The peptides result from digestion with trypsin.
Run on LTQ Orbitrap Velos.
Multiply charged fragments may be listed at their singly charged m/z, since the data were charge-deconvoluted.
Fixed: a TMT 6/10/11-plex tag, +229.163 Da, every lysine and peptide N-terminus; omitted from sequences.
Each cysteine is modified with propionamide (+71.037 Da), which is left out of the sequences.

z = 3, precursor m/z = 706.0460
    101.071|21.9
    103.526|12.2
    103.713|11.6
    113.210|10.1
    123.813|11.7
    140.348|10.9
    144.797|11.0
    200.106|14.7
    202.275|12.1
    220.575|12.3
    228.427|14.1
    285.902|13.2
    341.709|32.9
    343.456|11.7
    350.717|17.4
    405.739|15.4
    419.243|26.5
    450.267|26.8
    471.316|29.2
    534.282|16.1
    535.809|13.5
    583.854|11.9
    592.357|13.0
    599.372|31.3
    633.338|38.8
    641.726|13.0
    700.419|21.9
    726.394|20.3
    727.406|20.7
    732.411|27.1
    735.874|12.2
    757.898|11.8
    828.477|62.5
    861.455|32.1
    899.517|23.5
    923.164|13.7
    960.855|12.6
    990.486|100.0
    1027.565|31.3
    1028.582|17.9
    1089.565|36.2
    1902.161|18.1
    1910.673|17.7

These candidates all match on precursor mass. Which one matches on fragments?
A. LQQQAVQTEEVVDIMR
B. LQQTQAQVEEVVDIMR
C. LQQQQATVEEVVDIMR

Answer B: LQQTQAQVEEVVDIMR.

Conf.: firm
Assigned peaks:
| m/z | ion |
|---|---|
| 101.071 | imm(Q) |
| 419.243 | y3 |
| 471.316 | b2 |
| 599.372 | b3 |
| 633.338 | y5 |
| 700.419 | b4 |
| 732.411 | y6 |
| 828.477 | b5 |
| 861.455 | y7 |
| 899.517 | b6 |
| 990.486 | y8 |
| 1027.565 | b7 |
| 1089.565 | y9 |